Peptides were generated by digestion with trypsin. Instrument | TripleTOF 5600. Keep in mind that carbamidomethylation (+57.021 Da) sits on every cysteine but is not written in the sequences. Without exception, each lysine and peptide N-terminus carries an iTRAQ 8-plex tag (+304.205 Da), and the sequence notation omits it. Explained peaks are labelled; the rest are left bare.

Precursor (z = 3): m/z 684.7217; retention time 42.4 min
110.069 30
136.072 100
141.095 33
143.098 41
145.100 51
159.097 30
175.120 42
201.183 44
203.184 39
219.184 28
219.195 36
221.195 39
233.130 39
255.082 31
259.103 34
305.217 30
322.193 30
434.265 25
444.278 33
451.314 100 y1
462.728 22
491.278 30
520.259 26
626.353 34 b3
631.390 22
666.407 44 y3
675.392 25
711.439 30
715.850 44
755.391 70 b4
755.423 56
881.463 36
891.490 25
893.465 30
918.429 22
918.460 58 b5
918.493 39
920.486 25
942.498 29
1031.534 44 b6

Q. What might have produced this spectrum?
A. SYAEYLIELSQK (prob. 98%)

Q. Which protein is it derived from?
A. heme oxygenase (biliverdin-producing) (Ahy_A04g020992, A0A445DIZ5), residues 177 to 188.

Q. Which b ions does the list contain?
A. b3, b4, b5 and b6.

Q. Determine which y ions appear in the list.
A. y1 and y3.

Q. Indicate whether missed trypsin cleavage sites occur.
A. No missed sites.